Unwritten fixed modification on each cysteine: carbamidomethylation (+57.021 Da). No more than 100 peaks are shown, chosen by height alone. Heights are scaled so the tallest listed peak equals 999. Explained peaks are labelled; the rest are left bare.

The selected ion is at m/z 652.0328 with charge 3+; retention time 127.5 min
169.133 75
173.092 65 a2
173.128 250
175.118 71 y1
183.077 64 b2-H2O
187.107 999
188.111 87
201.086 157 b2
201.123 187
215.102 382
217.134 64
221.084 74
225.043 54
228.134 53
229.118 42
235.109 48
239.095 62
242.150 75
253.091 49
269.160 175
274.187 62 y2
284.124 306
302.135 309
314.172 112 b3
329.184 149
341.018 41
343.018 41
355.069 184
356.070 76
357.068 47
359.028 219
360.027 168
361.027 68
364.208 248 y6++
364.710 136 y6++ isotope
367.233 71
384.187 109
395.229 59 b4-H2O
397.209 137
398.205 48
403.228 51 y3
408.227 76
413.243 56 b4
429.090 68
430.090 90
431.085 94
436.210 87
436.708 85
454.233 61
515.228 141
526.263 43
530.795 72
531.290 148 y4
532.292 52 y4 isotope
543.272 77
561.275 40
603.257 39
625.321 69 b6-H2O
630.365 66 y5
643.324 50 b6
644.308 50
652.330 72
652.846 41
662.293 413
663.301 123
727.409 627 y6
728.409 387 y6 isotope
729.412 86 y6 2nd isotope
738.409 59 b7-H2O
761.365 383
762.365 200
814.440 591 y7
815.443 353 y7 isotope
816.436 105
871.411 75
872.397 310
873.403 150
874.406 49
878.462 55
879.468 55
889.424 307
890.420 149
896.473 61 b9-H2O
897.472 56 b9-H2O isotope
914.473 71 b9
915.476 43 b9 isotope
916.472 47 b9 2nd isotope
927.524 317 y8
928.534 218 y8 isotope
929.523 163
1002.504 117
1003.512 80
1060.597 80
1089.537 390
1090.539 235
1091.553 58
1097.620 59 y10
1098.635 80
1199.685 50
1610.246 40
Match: EALVETLTGILSPVQEVR
ID confidence: 0.99
Calculated monoisotopic mass: 1953.0783 Da
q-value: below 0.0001
Observed mass: 1953.077 Da

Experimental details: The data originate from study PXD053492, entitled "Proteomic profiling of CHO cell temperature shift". The analysed material came from Cricetulus griseus. Recorded for this sample: strain: CHO-K1 (monoclonal antibody producing); material: cells; medium: SFM-II; treatment: temperature shift to 31 °C. Proteins were proteolysed with trypsin. Recorded with HCD fragmentation (instrument: Orbitrap Eclipse).